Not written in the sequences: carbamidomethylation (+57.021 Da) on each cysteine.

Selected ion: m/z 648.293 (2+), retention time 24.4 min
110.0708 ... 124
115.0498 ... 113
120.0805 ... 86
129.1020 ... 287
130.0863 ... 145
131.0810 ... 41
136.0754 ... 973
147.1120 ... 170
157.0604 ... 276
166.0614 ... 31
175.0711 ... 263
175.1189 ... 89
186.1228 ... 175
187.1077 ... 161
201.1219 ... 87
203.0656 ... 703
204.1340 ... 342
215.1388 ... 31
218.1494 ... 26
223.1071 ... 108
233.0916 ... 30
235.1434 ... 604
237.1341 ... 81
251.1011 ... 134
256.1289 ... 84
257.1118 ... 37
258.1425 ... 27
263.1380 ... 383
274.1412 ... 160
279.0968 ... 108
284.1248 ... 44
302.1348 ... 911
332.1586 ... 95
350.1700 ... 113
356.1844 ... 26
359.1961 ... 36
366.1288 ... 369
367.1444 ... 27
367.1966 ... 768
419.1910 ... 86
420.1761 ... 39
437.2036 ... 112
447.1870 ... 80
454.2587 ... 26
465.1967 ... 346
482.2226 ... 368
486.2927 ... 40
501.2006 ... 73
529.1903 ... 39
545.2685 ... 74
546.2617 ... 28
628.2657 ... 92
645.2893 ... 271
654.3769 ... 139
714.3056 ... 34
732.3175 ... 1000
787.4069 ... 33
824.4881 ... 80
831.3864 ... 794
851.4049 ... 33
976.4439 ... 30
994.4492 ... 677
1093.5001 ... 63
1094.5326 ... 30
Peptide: SDVYVSYDYGK
Est. probability: 0.99
Not ruled out: nothing close
Neutral mass: 1294.571 Da; Order taken from the database: S1-D2
Labelled peaks: {"y6": 732.3175, "imm Y": 136.0754, "b3": 302.1348, "y7": 831.3864, "y3": 367.1966, "b2": 203.0656, "y8": 994.4492, "int VY-CO": 235.1434, "int VY": 263.1380, "int SYD": 366.1288, "y4": 482.2226, "b4": 465.1967, "y2": 204.1340, "y1-H2O": 129.1020, "y5": 645.2893, "a2": 175.0711, "y2-H2O": 186.1228, "y1": 147.1120, "y2-NH3": 187.1077, "a3": 274.1412, "y1-NH3": 130.0863, "int SY": 251.1011, "y3-NH3": 350.1700, "a4": 437.2036, "int SY-CO": 223.1071, "int YD": 279.0968, "y5-NH3": 628.2657, "b4-H2O": 447.1870, "b3-H2O": 284.1248, "int SYDY": 529.1903, "y6-H2O": 714.3056, "int SY-H2O": 233.0916, "y8-H2O": 976.4439}

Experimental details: organism=Homo sapiens. The data were collected using HCD fragmentation.